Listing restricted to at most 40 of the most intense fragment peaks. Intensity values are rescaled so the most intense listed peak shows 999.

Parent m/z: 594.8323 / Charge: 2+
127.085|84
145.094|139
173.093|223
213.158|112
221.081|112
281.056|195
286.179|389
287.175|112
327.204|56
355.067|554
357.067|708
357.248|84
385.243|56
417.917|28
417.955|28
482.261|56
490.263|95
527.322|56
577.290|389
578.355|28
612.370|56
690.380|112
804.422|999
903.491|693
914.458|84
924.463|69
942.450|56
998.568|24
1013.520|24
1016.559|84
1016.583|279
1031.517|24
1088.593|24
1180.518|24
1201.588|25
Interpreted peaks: 490.26: y4; 577.29: y5; 690.38: y6; 804.42: y7; 903.49: y8; 1016.58: y9; 173.09: b2; 286.18: b3; 385.24: b4; 612.37: b6; 998.57: y9-H2O; 482.26: b5-NH3; 357.25: a4; 213.16: int. IV; 327.20: int. IVN
Proposed sequence: TAIVNLSEVSR (prob. 0.99)
Modifications: none
Formula: C50H89N15O18
Monoisotopic mass: 1187.6510 Da
Error: -0.8 ppm
Share of listed intensity explained: 60%
Bonds covered: 6 of 10
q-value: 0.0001

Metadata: Sample conditions: organism: Schwanniomyces etchellsii; strain: CECT 11406; material: yeast cells. Proteolysis was carried out with trypsin. Analysis was carried out on TripleTOF 6600+.